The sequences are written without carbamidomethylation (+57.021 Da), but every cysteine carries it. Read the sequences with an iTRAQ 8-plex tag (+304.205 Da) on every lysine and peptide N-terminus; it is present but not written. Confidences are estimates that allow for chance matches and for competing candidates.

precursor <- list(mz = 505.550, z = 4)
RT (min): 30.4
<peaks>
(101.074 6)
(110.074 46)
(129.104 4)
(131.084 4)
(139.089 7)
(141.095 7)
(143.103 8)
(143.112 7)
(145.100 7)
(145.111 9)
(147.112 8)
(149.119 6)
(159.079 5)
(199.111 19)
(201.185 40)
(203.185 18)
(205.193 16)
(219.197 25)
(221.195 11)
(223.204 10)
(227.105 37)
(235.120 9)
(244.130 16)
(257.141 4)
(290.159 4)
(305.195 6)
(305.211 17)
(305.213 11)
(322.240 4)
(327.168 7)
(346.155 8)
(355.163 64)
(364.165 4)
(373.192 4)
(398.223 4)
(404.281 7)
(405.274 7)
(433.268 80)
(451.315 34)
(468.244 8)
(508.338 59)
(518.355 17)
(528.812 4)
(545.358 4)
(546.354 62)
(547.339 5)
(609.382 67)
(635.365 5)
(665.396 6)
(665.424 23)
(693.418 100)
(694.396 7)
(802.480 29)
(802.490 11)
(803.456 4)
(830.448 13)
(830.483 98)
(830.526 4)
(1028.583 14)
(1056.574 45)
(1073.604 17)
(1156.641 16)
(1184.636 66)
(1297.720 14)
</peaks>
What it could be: {"QLFHPEQLITGK": "very high"}
Mods: only the fixed ones
Molecular formula: C79[13C]14H151N23[15N]2O24
Cleavages seen: 10 of 11
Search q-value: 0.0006
Measured neutral mass: 2018.171 Da
Order not fixed by the main ion series: P5-E6
Explained peaks: imm. H 110.074 | internal-HP 235.120 | y3++ 305.195 | intact tag 305.211 | internal-PEQ 355.163 | a1 405.274 | b1 433.268 | y1 451.315 | internal-PEQL 468.244 | y2 508.338 | a2 518.355 | b2 546.354 | y3 609.382 | a3 665.424 | b3 693.418 | a4 802.480 | b4 830.483 | a6 1028.583 | b6 1056.574 | a7 1156.641 | b7 1184.636 | b8 1297.720

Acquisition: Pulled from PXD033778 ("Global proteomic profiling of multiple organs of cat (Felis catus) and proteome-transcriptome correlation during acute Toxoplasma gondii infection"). The sample was taken from Felis catus. Conditions of this sample: time: 7 days post-infection. Digestion was done with trypsin. Instrument used: TripleTOF 5600.